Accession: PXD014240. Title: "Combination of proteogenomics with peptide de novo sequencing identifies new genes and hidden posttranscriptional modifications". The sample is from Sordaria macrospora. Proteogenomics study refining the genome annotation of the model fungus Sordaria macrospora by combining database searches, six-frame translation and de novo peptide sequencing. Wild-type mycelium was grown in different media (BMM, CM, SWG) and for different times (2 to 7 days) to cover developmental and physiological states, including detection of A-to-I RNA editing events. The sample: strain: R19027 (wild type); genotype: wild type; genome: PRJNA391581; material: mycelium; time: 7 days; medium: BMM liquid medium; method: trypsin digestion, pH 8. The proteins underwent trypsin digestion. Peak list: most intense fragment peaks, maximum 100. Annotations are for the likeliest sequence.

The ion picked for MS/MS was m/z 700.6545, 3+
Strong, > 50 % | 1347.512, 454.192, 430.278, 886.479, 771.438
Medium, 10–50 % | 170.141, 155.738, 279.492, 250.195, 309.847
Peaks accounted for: y4 at 430.278 | b4 at 454.192 | y7 at 771.438 | y8 at 886.479
Interpretation: [Gln->pyro-Glu]-QLNDM[Oxidation]GFFDFDQNVAALR
How sure: 0.60